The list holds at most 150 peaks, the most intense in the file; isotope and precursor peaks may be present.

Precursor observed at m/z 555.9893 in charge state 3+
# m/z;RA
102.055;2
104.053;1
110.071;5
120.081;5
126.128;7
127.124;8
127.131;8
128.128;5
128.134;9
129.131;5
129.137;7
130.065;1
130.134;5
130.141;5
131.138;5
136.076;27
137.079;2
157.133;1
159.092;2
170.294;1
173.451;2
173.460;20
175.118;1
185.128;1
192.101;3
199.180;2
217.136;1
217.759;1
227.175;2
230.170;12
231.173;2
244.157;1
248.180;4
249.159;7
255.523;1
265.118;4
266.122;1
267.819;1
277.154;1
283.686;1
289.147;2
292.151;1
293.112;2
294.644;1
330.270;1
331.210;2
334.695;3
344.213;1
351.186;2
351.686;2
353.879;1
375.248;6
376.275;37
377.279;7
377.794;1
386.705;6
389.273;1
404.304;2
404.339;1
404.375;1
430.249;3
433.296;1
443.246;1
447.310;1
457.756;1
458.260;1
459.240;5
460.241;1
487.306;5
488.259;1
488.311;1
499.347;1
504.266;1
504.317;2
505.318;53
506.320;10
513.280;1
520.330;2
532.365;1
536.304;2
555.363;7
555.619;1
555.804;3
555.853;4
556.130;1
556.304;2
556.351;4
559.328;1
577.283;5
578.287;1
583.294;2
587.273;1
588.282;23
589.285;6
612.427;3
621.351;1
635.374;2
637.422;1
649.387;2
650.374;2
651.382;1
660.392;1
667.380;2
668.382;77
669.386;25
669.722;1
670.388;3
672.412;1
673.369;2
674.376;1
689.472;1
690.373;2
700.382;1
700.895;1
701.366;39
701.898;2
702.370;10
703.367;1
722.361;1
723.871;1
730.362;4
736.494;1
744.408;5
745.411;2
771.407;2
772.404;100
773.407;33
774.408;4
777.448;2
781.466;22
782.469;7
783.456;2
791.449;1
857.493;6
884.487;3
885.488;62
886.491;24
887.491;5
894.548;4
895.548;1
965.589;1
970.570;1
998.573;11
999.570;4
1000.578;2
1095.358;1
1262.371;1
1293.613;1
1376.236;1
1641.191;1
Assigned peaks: {"102.055": "Imm-E", "126.128": "tag reporter", "127.124": "tag reporter", "127.131": "tag reporter", "128.128": "tag reporter", "128.134": "tag reporter", "129.131": "tag reporter", "129.137": "tag reporter", "130.134": "tag reporter", "130.141": "tag reporter", "131.138": "tag reporter", "136.076": "Imm-Y", "137.079": "Imm-Y M+1", "157.133": "int(LA-CO)", "185.128": "int(LA)", "199.180": "int(LL-CO)", "227.175": "int(LL)", "230.170": "cleaved tag", "231.173": "cleaved tag M+1", "244.157": "y2-H2O 2+", "249.159": "int(LY-CO)", "265.118": "int(YE-CO)", "266.122": "int(YE-CO) M+1", "277.154": "int(LY)", "293.112": "int(YE)", "334.695": "y3 2+", "344.213": "b1", "376.275": "y1", "377.279": "y1 M+1", "459.240": "b2", "460.241": "b2 M+1", "487.306": "y2-H2O", "488.311": "y2-H2O M+1", "505.318": "y2", "506.320": "y2 M+1", "588.282": "b3", "589.285": "b3 M+1", "650.374": "y3-H2O", "651.382": "y3-H2O M+1", "668.382": "y3", "669.386": "y3 M+1", "670.388": "y3 M+2", "673.369": "a4", "674.376": "a4 M+1", "701.366": "b4", "702.370": "b4 M+1", "703.367": "b4 M+2", "744.408": "a5", "745.411": "a5 M+1", "772.404": "b5", "773.407": "b5 M+1", "774.408": "b5 M+2", "781.466": "y4", "782.469": "y4 M+1", "857.493": "a6", "885.488": "b6", "886.491": "b6 M+1", "887.491": "b6 M+2", "894.548": "y5", "895.548": "y5 M+1", "965.589": "y6", "970.570": "a7", "998.573": "b7", "999.570": "b7 M+1", "1000.578": "b7 M+2"}
Putative IDs:
* [+229.1629]-NDELALLYEK[+229.1629] [firm]
Modified residues: a TMT 6/10/11-plex tag on the N-terminus and a TMT 6/10/11-plex tag on K10
Formula: C70[13C]8H126N14[15N]2O23
Calculated monoisotopic mass: 1664.9391 Da
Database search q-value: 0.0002
Organism: Homo sapiens
Precursor neutral mass: 1664.946 Da
Stretches of unproven order: none

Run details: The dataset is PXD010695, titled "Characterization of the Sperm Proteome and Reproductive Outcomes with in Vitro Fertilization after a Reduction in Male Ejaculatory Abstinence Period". The sample was prepared from Homo sapiens. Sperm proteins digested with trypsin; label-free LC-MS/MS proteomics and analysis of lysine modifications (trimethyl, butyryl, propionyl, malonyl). The sample: material: sperm from semen; clinical group: normal. The peptides result from digestion with trypsin. MS instrument: Orbitrap Fusion | fragmentation: HCD.